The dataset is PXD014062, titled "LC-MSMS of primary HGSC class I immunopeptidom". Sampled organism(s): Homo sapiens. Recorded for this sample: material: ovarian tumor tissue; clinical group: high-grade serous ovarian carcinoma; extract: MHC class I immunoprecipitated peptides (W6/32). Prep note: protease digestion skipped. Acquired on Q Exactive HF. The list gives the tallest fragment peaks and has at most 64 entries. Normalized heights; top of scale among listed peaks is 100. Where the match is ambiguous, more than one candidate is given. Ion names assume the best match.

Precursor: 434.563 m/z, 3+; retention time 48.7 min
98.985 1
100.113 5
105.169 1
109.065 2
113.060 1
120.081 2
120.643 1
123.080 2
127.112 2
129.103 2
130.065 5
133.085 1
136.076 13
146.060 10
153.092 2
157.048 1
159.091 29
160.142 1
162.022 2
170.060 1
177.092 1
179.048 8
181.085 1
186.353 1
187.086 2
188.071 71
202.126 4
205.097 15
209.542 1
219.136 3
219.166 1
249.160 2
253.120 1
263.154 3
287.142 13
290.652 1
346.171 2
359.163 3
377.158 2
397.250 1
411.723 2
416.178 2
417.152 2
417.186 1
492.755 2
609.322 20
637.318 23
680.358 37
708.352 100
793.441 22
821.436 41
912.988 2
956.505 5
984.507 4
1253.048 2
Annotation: 205.10 = y1 | 637.32 = b6 | 708.35 = b7 | 821.44 = b8 | 984.51 = b9 | 492.76 = b9^2 | 187.09 = y1-H2O | 346.17 = b7-NH3^2 | 609.32 = a6 | 680.36 = a7 | 793.44 = a8 | 956.51 = a9 | 136.08 = imm Y | 159.09 = imm W
Peptide matches:
  GSARQHALYIW	99%
Chemical formula: C60H88N18O15 | Calculated mass: 1300.6677 Da | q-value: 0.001 | Protein match: Retinoblastoma-binding protein 5 (RBBP5, Q15291) | Position in protein: 269-279 | Precursor neutral mass: 1300.667 Da | Order taken from the database: G1-H6